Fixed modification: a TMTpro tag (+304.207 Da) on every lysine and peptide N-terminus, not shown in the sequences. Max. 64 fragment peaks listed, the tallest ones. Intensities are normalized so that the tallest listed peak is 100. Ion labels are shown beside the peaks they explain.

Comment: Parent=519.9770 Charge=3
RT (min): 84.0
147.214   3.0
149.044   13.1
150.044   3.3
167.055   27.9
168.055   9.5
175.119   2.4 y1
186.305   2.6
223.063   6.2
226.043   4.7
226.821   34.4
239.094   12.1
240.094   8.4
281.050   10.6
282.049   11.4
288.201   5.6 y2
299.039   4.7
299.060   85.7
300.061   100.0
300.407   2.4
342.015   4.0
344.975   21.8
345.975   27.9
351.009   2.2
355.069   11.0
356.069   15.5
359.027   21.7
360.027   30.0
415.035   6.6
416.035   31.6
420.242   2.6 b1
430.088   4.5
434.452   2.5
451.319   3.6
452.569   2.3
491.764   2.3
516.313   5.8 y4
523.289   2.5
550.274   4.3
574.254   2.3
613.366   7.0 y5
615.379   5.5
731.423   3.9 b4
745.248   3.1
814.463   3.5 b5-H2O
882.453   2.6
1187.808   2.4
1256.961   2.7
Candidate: DTPLTLPLDIR (fairly high)
Chemical formula: C64[13C]7H121N15[15N]2O21
Calculated monoisotopic mass: 1556.9098 Da
Error: -0.4 ppm
Cleavages seen: 6 of 10
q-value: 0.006
Measured neutral mass: 1556.909 Da
Order taken from the database: T2-L4, T5-L6, L8-D9

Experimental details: Proteolytic enzyme: trypsin. Spectra were acquired on Orbitrap Fusion Lumos.